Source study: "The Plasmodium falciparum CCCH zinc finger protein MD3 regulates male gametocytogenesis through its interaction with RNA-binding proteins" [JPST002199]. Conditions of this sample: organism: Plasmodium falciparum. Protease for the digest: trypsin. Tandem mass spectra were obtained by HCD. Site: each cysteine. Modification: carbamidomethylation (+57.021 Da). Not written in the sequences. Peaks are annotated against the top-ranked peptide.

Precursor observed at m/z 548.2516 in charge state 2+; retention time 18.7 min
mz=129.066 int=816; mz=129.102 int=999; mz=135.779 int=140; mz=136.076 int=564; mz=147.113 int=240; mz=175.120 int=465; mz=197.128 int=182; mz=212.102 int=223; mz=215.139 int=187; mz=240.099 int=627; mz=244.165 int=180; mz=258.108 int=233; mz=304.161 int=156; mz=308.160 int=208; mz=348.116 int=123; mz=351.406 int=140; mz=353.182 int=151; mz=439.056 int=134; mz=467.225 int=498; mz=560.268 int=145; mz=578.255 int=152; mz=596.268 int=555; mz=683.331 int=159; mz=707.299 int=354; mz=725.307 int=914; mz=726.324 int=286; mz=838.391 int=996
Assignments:
136.076: Y immonium
175.120: y1
240.099: b2-H2O
258.108: b2
304.161: y2
353.182: b3-H2O
467.225: y3
578.255: y4-H2O
596.268: y4
707.299: y5-H2O
725.307: y5
838.391: y6
What it could be:
1. EQLEEYER [confident, 99%]
Mods: none; Theoretical neutral mass: 1094.4880 Da; Precursor mass error: +0.6 ppm; Explained intensity: 58%; Bond coverage: 6 of 7; Residues the ladder does not order: E1-Q2